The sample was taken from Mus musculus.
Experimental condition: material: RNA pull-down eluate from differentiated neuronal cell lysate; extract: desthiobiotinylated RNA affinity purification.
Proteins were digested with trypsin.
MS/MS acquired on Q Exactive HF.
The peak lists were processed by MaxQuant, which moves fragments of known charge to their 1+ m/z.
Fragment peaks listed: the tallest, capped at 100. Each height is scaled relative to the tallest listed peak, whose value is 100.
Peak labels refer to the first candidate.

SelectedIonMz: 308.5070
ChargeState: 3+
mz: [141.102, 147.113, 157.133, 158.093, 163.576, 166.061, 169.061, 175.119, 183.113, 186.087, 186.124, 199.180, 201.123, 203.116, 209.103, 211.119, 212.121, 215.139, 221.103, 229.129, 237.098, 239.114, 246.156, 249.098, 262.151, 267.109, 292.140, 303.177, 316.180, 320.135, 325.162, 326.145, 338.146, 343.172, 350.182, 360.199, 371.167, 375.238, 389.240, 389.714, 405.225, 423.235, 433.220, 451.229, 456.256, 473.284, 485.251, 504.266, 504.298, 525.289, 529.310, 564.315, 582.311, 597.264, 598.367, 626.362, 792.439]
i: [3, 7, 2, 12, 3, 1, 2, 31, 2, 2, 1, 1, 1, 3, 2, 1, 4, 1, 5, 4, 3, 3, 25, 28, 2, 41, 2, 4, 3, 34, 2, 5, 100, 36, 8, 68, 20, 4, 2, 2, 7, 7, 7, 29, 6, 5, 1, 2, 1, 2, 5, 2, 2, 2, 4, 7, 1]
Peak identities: y1 (175.119) | y2 (246.156) | y3 (360.199) | y4 (473.284) | b2 (267.109) | b3 (338.146) | b4 (451.229) | b5 (564.315) | y1-NH3 (158.093) | y2-NH3 (229.129) | y3-NH3 (343.172) | y4-NH3 (456.256) | b2-H2O (249.098) | b3-H2O (320.135) | b4-H2O (433.220) | a2 (239.114) | a4 (423.235) | internal NA (186.087) | internal HA (209.103)
Best match: EHALLNAR
Match confidence: confident, 99%
Precursor mass error: +0.8 ppm | Explained intensity: 78% | Bonds covered: 6 of 7 | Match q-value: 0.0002 | Protein's organism: Mus musculus | Precursor neutral mass: 922.499 Da | Residues whose order the peaks leave open: E1-H2